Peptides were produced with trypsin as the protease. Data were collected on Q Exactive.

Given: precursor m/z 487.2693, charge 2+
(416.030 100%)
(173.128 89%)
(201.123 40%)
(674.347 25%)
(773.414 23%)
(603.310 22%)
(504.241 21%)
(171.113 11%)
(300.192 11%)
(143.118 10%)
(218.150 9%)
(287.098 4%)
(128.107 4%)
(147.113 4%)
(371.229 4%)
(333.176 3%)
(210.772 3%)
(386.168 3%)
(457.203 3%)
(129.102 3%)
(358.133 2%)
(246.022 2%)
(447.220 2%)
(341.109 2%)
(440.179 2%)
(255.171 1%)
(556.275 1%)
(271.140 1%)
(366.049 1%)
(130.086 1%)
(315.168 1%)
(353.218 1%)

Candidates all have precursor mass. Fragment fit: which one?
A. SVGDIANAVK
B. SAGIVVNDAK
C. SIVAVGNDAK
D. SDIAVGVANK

SIVAVGNDAK, choice C.

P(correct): 99%
Identified fragments: y1-H2O at 129.102 | y1-NH3 at 130.086 | internal VA-CO at 143.118 | y1 at 147.113 | internal VA at 171.113 | a2 at 173.128 | b2 at 201.123 | y2 at 218.150 | internal VGN at 271.140 | internal GND at 287.098 | b3 at 300.192 | y3-H2O at 315.168 | y3 at 333.176 | b4-H2O at 353.218 | internal GNDA at 358.133 | b4 at 371.229 | internal VGND at 386.168 | y4 at 447.220 | y5 at 504.241 | y6 at 603.310 | y7 at 674.347 | y8 at 773.414